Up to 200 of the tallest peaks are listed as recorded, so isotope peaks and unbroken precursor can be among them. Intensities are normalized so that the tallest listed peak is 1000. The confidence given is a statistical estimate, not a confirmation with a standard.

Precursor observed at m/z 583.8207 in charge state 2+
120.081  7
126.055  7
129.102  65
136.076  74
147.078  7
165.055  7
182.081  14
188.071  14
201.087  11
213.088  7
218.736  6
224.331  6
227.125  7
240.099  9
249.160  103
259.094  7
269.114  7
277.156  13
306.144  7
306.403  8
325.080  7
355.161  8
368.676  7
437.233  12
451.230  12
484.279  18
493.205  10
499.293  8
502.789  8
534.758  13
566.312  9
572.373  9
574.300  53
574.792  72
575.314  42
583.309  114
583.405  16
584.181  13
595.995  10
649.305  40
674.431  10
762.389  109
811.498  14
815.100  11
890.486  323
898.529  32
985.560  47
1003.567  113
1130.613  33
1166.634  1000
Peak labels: 182.081 is y1, 269.114 is y2, 493.205 is y4, 649.305 is y5, 762.389 is y6, 890.486 is y7, 1003.567 is y8, 277.156 is b2, 674.431 is b5, 811.498 is b6, 898.529 is b7, 985.560 is b8, 437.233 is y7-NH3²⁺, 484.279 is b8-H2O²⁺, 249.160 is a2, 575.314 is parent-NH3²⁺, 1166.634 is parent, 136.076 is immonium Y
Candidate: YLKIRHSSY
Probability correct: 0.99
Next best: n/a
Modifications: none; Theoretical neutral mass: 1165.6244 Da; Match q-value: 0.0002; Protein match: Prostate androgen-regulated mucin-like protein 1 (PARM1, Q6UWI2); Residues: 279-287; Organism: Homo sapiens; Precursor neutral mass: 1165.627 Da; Order not fixed by the main ion series: none

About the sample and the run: organism=Homo sapiens. Conditions of this sample: material: primary tumor tissue (colon); clinical group: colorectal signet ring cell carcinoma; extract: HLA class I peptides (W6/32 immunoprecipitation). Proteolytic digestion was not part of the sample preparation. Source instrument: Orbitrap Ascend.